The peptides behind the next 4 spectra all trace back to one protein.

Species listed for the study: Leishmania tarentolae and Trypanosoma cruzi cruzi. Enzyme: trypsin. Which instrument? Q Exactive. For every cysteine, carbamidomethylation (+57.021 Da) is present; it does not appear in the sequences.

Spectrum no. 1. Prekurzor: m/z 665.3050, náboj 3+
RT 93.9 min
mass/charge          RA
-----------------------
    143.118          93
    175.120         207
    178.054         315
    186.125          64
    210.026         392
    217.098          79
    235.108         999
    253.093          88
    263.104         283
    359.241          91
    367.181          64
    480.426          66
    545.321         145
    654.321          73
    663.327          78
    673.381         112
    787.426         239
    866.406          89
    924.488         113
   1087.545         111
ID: DFYQDHTYHNQWIAR (prob. 0.99)
Assigned peaks:
175.120	y_1
235.108	a_2
253.093	int. DH
263.104	b_2
359.241	y_3
545.321	y_4
654.321	y_10-H2O++
663.327	y_10++
673.381	y_5
787.426	y_6
866.406	y_13++
924.488	y_7
1087.545	y_8

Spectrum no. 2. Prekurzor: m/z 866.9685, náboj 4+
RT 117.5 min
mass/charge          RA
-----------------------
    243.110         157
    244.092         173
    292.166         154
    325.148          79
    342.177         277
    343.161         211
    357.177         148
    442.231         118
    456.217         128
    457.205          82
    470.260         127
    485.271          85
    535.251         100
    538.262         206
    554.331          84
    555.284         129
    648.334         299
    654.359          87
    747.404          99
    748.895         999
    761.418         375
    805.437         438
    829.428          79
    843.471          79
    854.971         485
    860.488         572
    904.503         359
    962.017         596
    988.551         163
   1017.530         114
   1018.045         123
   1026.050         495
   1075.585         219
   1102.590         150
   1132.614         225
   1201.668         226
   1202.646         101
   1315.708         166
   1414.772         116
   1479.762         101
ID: YKNEILVQNVNVQDVVIPASETRPEQVVQR (prob. 0.99)
Assigned peaks:
243.110	int. QN
244.092	int. NE
292.166	b_2
342.177	int. VQN
343.161	int. VQD
357.177	int. NEI
442.231	int. VQDV
457.205	int. NVQD
470.260	int. NEIL
485.271	int. KNEI
535.251	b_4
648.334	b_5
748.895	y_13++
761.418	b_6
805.437	y_14++
829.428	b_14++
843.471	b_7-NH3
854.971	y_15++
860.488	b_7
904.503	y_16++
962.017	y_17++
988.551	b_8
1017.530	y_18-NH3++
1026.050	y_18++
1075.585	y_19++
1102.590	b_9
1132.614	y_20++
1201.668	b_10
1315.708	b_11
1414.772	b_12
1479.762	y_13-NH3

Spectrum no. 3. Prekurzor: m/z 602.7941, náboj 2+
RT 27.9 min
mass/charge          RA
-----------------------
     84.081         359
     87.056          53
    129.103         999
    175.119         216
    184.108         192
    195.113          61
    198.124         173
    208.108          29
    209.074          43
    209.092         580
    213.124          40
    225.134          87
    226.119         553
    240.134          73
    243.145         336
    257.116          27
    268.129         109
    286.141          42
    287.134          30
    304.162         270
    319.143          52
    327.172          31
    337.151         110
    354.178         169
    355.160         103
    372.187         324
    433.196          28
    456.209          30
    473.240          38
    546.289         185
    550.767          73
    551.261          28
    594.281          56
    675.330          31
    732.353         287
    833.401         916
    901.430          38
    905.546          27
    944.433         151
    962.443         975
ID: NKETGELEER (prob. 0.99)
Assigned peaks:
84.081	immonium K-NH3
87.056	a_1
175.119	y_1
225.134	b_2-H2O
226.119	b_2-NH3
243.145	b_2
257.116	b_5-NH3++
287.134	y_2-NH3
304.162	y_2
354.178	b_3-H2O
355.160	b_3-NH3
372.187	b_3
456.209	b_4-NH3
473.240	b_4
546.289	y_4
594.281	parent-NH3++
675.330	y_5
732.353	y_6
833.401	y_7
901.430	b_8
944.433	y_8-H2O
962.443	y_8

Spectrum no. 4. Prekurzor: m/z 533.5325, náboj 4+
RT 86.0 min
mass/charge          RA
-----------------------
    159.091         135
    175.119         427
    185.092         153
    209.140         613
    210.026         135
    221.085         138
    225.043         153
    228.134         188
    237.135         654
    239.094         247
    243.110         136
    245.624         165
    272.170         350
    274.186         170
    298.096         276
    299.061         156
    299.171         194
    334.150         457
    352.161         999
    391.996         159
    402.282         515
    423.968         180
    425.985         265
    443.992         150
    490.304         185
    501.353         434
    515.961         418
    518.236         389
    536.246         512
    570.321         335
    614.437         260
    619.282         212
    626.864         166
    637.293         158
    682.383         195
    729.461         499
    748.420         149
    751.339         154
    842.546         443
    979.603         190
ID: HVDPSTNQLCHLDIVKVR (prob. 0.99)
Assigned peaks:
175.119	y_1
185.092	int. PS
209.140	a_2
237.135	b_2
243.110	int. NQ
274.186	y_2
298.096	int. CH
334.150	b_3-H2O
352.161	b_3
402.282	y_3
490.304	y_8++
501.353	y_4
518.236	b_5-H2O
536.246	b_5
570.321	y_9++
614.437	y_5
619.282	b_6-H2O
626.864	y_10++
637.293	b_6
682.383	y_11-NH3++
729.461	y_6
751.339	b_7
842.546	y_7
979.603	y_8

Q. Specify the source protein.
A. KOW domain-containing protein (LtaPh_2517100, A0A640KIY1, Leishmania tarentolae).

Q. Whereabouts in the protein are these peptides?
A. DFYQDHTYHNQWIAR (69-83), YKNEILVQNVNVQDVVIPASETRPEQVVQR (137-166), HVDPSTNQLCHLDIVKVR (177-194), NKETGELEER (195-204).

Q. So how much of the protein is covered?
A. Residue count: 73 covered of 293 total (25%).